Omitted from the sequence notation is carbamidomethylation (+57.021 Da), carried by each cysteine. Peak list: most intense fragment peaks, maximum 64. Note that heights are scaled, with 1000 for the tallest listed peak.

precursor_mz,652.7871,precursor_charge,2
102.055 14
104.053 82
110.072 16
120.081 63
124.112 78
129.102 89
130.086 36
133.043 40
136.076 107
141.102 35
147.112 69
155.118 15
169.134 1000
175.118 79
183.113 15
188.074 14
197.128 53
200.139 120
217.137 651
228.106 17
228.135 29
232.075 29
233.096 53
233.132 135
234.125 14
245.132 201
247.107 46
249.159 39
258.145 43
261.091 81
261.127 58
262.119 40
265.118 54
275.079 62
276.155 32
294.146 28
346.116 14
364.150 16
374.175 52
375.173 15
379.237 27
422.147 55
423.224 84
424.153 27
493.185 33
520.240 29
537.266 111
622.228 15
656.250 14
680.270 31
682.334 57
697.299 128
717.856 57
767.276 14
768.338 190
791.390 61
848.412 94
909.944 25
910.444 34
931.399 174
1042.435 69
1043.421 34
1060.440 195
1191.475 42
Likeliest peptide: LMEYACNFEK (99%)
Modifications: only the fixed ones; Formula: C57H85N13O18S2; Intensity explained: 57%; Bond coverage: 9 of 9; Observed mass: 1303.560 Da; Residues whose order the peaks leave open: none
Interpreted peaks: Imm-E 102.055, Imm-M 104.053, Imm-F 120.081, y1-18 129.102, y1-17 130.086, Imm-C(cam) 133.043, Imm-Y 136.076, y1 147.112, a2 217.137, AC internal 232.075, ME-28 internal 233.096, NF-28 internal 234.125, b2 245.132, y2-18 258.145, ME internal 261.091, NF internal 262.119, CN internal 275.079, y2 276.155, ACN internal 346.116, EYA internal 364.150, b3 374.175, CNF internal 422.147, y3 423.224, MEY internal 424.153, ACNF internal 493.185, y4-17 520.240, y4 537.266, y5-17 680.270, y5 697.299, y6 768.338, y7 931.399, y8-18 1042.435, y8-17 1043.421, y8 1060.440, y9 1191.475

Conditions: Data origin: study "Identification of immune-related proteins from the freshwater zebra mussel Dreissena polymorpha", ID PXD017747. The sample derives from Dreissena polymorpha. Proteins were cut into peptides with trypsin. Acquisition was done on Q Exactive HF.